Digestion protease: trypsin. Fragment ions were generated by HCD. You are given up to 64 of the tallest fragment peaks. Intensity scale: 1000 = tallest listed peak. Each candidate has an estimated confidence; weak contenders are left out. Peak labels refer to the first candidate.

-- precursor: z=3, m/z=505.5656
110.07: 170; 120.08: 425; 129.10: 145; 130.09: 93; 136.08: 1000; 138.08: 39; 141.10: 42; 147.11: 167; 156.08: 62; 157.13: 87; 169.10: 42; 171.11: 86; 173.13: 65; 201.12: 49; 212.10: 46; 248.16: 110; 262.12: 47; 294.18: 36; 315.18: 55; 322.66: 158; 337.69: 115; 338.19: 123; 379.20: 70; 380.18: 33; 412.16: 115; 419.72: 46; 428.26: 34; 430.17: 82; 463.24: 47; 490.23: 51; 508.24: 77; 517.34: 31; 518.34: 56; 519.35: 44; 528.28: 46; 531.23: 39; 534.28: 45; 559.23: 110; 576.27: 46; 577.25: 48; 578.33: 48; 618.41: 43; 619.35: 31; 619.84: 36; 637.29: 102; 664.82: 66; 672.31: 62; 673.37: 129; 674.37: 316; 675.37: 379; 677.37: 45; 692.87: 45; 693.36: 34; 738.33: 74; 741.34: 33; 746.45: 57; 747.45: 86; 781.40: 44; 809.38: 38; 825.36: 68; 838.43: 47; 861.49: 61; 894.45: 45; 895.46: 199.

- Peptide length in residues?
  Number of residues: 12.

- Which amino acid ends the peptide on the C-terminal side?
  Lysine, K.

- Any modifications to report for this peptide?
  The answer is no.

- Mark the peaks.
  147.11  y(1)
248.16  y(2)
379.20  y(3)
508.24  y(4)
637.29  y(5)
738.33  y(6)
825.36  y(7)
430.17  b(3)
129.10  y(1)-H2O
130.09  y(1)-NH3
490.23  y(4)-H2O
412.16  b(3)-H2O
559.23  b(4)-H2O
672.31  b(5)-H2O
173.13  IS-CO internal
201.12  IS internal
110.07  Imm-H
120.08  Imm-F
136.08  Imm-Y

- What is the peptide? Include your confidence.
  EYHFISTEEMTK
Confidence: 0.99
Other candidates: none in contention

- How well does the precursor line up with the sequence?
  The theoretical value, m/z 505.5659, yields a relative error of -0.6 ppm.

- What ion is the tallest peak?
  The ion Imm-Y accounts for m/z 136.08: the immonium ion of tyrosine.